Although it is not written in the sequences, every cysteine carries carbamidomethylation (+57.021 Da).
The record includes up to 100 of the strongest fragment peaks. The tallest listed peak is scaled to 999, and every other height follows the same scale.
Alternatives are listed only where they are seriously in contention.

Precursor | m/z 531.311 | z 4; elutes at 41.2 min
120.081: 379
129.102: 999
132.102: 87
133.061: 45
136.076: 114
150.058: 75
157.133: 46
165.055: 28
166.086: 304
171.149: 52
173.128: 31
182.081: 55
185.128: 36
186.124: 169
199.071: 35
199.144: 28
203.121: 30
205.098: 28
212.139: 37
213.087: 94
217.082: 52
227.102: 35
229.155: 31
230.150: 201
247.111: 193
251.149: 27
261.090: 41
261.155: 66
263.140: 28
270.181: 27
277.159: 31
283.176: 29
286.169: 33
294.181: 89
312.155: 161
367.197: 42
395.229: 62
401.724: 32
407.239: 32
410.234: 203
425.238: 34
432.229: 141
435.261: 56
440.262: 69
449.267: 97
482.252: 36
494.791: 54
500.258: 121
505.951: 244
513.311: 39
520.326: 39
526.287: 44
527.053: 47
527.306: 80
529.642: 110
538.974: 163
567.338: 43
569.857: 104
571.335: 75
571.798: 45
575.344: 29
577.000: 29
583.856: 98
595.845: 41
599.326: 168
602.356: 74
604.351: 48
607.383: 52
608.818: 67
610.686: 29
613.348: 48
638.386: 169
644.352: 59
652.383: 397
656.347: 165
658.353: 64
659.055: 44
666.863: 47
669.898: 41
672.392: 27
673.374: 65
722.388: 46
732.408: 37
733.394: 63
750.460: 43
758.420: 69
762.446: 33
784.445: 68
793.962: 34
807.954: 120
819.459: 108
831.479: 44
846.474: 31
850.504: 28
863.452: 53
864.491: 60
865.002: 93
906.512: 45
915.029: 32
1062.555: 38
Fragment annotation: [(120.081, "Imm-F"), (166.086, "y1"), (186.124, "int. GK"), (212.139, "int. TK-H2O"), (213.087, "int. PD"), (230.150, "int. TK"), (251.149, "int. LH"), (270.181, "int. LGV"), (277.159, "y2-NH3"), (294.181, "y2"), (312.155, "int. PDV"), (395.229, "y3"), (401.724, "y7-NH3^2"), (407.239, "int. GVLH"), (410.234, "y7^2"), (425.238, "int. PDVI"), (435.261, "b13^3"), (440.262, "b9-H2O^2"), (449.267, "b9^2"), (482.252, "b5-H2O"), (500.258, "b5"), (505.951, "b15^3"), (526.287, "int. PDVIT"), (527.053, "prec-NH3^4"), (527.306, "b11^2"), (538.974, "b16^3"), (571.335, "a6"), (575.344, "b12-NH3^2"), (583.856, "b12^2"), (599.326, "b6"), (604.351, "y11-H2O^2"), (607.383, "y5"), (613.348, "y11^2"), (652.383, "b13^2"), (656.347, "b7"), (669.898, "y12^2"), (758.420, "b15^2"), (762.446, "y14^2"), (784.445, "b8"), (807.954, "b16^2"), (819.459, "y7"), (864.491, "b17^2"), (906.512, "b18-NH3^2"), (915.029, "b18^2")]
Possible sequences:
  ARGQSVGKLGVLHPDVITKF - 0.99
Theoretical neutral mass: 2121.2059 Da; Intensity explained: 53%; Bonds covered: 13 of 19; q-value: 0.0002; Source protein: Phenylalanine--tRNA ligase beta subunit (FARSB, Q9NSD9); Location: 553-572; Protein's organism: Homo sapiens; Observed mass: 2121.215 Da

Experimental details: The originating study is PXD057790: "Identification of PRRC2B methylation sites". Species: Homo sapiens. Recorded for this sample: strain: HEK 293T; extract: chymotrypsin digest. The enzyme used for digestion was chymotrypsin. Peptides were fragmented with HCD and the spectra were recorded on Q Exactive.